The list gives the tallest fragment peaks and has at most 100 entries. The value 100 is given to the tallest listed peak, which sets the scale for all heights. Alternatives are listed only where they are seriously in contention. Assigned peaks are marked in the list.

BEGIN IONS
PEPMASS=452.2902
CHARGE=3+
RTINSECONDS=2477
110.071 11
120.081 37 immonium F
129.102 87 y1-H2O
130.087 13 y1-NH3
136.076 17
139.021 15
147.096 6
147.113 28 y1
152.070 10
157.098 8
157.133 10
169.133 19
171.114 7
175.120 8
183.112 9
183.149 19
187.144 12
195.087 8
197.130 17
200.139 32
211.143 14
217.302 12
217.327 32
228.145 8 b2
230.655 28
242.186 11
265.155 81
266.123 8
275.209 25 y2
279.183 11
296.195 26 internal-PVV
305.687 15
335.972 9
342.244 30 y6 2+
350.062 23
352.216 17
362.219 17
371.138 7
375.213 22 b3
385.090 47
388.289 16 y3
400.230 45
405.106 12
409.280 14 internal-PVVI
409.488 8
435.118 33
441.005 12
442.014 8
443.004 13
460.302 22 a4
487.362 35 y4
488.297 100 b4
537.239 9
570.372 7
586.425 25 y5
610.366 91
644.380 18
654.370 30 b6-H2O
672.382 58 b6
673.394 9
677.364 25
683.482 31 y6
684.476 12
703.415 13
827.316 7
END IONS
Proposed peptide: ARFLPSPVVIKK
Estimated probability: 0.99
Modifications: none
Chemical formula: C65H111N17O14
Calculated mass: 1353.8496 Da
Precursor mass error: -0.6 ppm
Intensity explained: 41%
Bond coverage: 9 of 11
Residues whose order the peaks leave open: A1-R2, P5-S6

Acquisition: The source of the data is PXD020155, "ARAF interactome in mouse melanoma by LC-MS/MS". The sample was prepared from Mus musculus. Experimental condition: strain: NRAS-mutated mouse melanoma cells; material: cultured melanoma cells; medium: HAM F-12 with 10% fetal bovine serum; extract: anti-ARAF immunoprecipitation, on-bead tryptic digest. Enzymatic digestion was performed using trypsin. Acquired on Q Exactive HF-X with HCD.